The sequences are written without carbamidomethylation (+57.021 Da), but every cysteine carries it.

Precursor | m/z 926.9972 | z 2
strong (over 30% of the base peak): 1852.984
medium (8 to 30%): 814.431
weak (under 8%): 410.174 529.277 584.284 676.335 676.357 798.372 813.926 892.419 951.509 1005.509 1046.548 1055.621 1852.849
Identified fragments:
y11: 1055.621
b6: 584.284
b8 +VD: 798.372
precursor: 1852.984
First choice: RGSPADVDAAVAGVLEAVR
Certainty: 60%
Competing matches: another sequence or form (prob. 40%)
Neutral mass: 1851.980 Da

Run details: The analysed material came from Caulobacter vibrioides NA1000. The sample: strain: NA1000; material: whole cells. Digestion was done with trypsin. Measurements were performed with timsTOF Pro as the instrument.